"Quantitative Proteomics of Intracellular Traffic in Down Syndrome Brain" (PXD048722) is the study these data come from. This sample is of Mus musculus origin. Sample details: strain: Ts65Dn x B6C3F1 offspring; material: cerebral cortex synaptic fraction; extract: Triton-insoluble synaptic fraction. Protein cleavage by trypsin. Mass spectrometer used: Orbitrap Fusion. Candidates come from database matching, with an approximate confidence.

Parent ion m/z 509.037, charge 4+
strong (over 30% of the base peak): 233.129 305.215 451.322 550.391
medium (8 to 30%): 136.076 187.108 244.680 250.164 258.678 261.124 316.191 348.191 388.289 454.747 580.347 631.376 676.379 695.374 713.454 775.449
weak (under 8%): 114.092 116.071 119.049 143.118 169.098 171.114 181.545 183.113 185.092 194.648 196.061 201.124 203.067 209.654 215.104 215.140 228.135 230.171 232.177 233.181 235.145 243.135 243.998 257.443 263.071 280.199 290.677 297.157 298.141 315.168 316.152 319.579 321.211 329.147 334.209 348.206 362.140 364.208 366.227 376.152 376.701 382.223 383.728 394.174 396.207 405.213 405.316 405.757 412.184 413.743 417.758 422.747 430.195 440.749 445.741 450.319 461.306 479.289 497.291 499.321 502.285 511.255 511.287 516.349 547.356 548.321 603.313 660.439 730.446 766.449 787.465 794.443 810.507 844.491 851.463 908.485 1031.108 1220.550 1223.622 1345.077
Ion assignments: 451.322 (y1) | 550.391 (y2) | 305.215 (whole tag) | 233.129 (int. PY-CO) | 348.191 (b3 2+) | 136.076 (Y immonium) | 695.374 (b3) | 631.376 (b3-CH4SO) | 261.124 (int. PY) | 454.747 (b6 2+) | 580.347 (b2) | 187.108 (int. DV-CO) | 713.454 (y3) | 263.071 (int. M[+15.9949]D) | 290.677 (b2 2+) | 794.443 (b4) | 810.507 (y4) | 228.135 (int. GGL) | 908.485 (b6) | 516.349 (b2-CH4SO) | 143.118 (int. GL-CO) | 405.316 (a1) | 315.168 (int. GGLS) | 376.152 (int. DPY) | 787.465 (b5-CH4SO) | 730.446 (b4-CH4SO) | 183.113 (int. LS-H2O) | 405.757 (y4 2+) | 511.287 (b7 2+) | 445.741 (b6-H2O 2+) | 316.152 (int. LSD) | 603.313 (b9-H2O 2+) | 766.449 (a4) | 203.067 (int. SD) | 362.140 (int. M[+15.9949]DV) | 851.463 (b5) | 201.124 (int. LS) | 329.147 (int. DVGG) | 844.491 (b6-CH4SO) | 1223.622 (b9) | 171.114 (int. GL) | 298.141 (int. LSD-H2O) | 502.285 (b7-H2O 2+) | 215.104 (int. DV)
Hits:
- K[+304.2071]M[+15.9949]DVGGLSDPYVK[+304.2071] 85%
- [+304.2071]-KM[+15.9949]DVGGLSDPYVK[+304.2071] 10%
These differ only in where the modification sits.
Monoisotopic mass: 2032.1160 Da
Bond coverage: 10 of 12
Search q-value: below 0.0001
Precursor neutral mass: 2032.119 Da
Order taken from the database: K1-M2, S8-D9